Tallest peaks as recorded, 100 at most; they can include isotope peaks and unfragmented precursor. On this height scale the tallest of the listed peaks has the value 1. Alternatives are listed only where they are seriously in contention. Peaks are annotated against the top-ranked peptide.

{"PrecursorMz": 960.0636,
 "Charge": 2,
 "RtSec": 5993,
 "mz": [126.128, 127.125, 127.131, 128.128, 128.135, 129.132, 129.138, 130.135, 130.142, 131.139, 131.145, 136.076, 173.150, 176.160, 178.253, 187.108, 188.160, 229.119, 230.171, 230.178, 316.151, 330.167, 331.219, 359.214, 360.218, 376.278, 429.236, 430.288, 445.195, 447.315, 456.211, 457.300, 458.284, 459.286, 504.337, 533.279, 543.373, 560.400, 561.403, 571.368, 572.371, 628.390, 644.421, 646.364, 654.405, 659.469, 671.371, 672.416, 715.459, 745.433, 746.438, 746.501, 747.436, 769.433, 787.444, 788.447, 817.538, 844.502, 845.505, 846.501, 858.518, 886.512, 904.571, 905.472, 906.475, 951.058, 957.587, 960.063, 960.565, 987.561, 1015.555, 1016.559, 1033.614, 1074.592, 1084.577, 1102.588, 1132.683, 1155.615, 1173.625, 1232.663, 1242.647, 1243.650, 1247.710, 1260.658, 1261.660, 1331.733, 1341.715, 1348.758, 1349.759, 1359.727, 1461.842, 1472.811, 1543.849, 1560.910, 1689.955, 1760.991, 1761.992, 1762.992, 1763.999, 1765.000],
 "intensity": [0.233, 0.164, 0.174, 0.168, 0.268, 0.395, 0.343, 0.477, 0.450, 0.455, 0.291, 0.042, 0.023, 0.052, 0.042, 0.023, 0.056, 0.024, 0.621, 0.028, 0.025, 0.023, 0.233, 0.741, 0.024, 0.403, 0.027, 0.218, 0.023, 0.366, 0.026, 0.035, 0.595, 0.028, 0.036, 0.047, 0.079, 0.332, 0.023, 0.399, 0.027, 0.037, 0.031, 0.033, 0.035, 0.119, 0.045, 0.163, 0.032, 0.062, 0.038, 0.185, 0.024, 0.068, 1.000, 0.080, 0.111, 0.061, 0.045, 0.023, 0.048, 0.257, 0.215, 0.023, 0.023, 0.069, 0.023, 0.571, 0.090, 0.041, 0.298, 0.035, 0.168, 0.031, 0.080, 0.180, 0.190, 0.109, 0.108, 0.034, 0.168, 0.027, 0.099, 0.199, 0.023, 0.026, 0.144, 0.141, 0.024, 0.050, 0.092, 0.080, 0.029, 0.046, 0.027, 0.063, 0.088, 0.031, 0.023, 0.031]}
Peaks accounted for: 376.28 [y(1) +K[+229.1629]]; 447.32 [y(2) +A]; 560.40 [y(3) +L]; 659.47 [y(4) +V]; 746.50 [y(5) +S]; 817.54 [y(6) +A]; 904.57 [y(7) +S]; 1033.61 [y(8) +E]; 1132.68 [y(9) +V]; 1247.71 [y(10) +D]; 1348.76 [y(11) +T]; 1461.84 [y(12) +L]; 1560.91 [y(13) +V]; 359.21 [b(1) +[+229.1629]-E]; 458.28 [b(2) +V]; 571.37 [b(3) +L]; 672.42 [b(4) +T]; 787.44 [b(5) +D]; 886.51 [b(6) +V]; 1015.56 [b(7) +E]; 1102.59 [b(8) +S]; 1173.63 [b(9) +A]; 1260.66 [b(10) +S]; 1359.73 [b(11) +V]; 1472.81 [b(12) +L]; 1543.85 [b(13) +A]; 1331.73 [y(11)-NH3]; 654.41 [b(4)-H2O]; 769.43 [b(5)-H2O]; 1084.58 [b(8)-H2O]; 1155.62 [b(9)-H2O]; 1242.65 [b(10)-H2O]; 1341.72 [b(11)-H2O]; 331.22 [a(1)]; 430.29 [a(2)]; 543.37 [a(3)]; 644.42 [a(4)]; 858.52 [a(6)]; 987.56 [a(7)]; 1074.59 [a(8)]; 1232.66 [a(10)]; 951.06 [prec-H2O^2+]; 960.06 [prec^2+]; 187.11 [internal SV]; 229.12 [internal VE]; 316.15 [internal TDV]; 330.17 [internal LTD]; 429.24 [internal VLTD]; 445.20 [internal TDVE]; 230.17 [whole tag]; 126.13 [tag reporter]; 127.13 [tag reporter]; 127.13 [tag reporter]; 128.13 [tag reporter]; 128.14 [tag reporter]; 129.13 [tag reporter]; 129.14 [tag reporter]; 130.14 [tag reporter]; 130.14 [tag reporter]; 131.14 [tag reporter]; 131.15 [tag reporter]; 360.22 [b(1) M+1]; 459.29 [b(2) M+1]; 561.40 [y(3) M+1]; 572.37 [b(3) M+1]; 788.45 [b(5) M+1]; 960.57 [prec^2+ M+1]; 1016.56 [b(7) M+1]; 1243.65 [b(10)-H2O M+1]; 1261.66 [b(10) M+1]; 1349.76 [y(11) M+1]
Sequence: [+229.1629]-EVLTDVESASVLAK[+229.1629]
Estimated probability: 99%
Modifications: a TMT 6/10/11-plex tag on the N-terminus and a TMT 6/10/11-plex tag on K14 | Elemental formula: C79[13C]8H149N17[15N]2O28 | Intensity explained: 92% | Cleavages seen: 13 of 13 | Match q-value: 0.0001 | Precursor neutral mass: 1918.113 Da | Order not fixed by the main ion series: none

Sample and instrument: Organism: Desulfitobacterium hafniense DCB-2. Sample details: strain: DCB-2; material: cells; extract: OFF-Gel peptide fraction; fraction: 01. The digesting enzyme was trypsin. Recorded with HCD fragmentation (instrument: Orbitrap Fusion Lumos).